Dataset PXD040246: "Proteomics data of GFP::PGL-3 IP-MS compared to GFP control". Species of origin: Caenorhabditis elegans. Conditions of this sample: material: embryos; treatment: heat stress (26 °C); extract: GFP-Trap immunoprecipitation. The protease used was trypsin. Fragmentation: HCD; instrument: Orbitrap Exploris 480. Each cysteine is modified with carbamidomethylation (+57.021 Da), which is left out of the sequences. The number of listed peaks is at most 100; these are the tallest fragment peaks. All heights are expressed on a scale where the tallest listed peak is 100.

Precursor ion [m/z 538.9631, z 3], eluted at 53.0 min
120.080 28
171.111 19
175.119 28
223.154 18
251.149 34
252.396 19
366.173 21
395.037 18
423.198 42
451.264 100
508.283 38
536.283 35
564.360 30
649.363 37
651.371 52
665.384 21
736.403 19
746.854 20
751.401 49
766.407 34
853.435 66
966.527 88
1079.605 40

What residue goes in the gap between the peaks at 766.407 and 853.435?
The distance between the peaks is 87.028, which fits the residue mass of serine (S), 87.032.

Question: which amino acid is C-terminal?
R, that is, arginine.

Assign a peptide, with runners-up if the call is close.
{"LGDLHLLSDSLYIR": "90%"}

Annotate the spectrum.
171.111 = b2+, 175.119 = y1+, 223.154 = int LH-CO, 251.149 = int LH, 366.173 = int DLH, 423.198 = int GDLH, 451.264 = y3+, 508.283 = a5+, 536.283 = b5+, 564.360 = y4+, 649.363 = b6+, 651.371 = y5+, 665.384 = y11++, 751.401 = y13++, 766.407 = y6+, 853.435 = y7+, 966.527 = y8+, 1079.605 = y9+

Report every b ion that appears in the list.
b2, b5 and b6.

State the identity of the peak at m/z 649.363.
m/z 649.363, ion b6+, the first 6 residues (LGDLHL), charge 1+.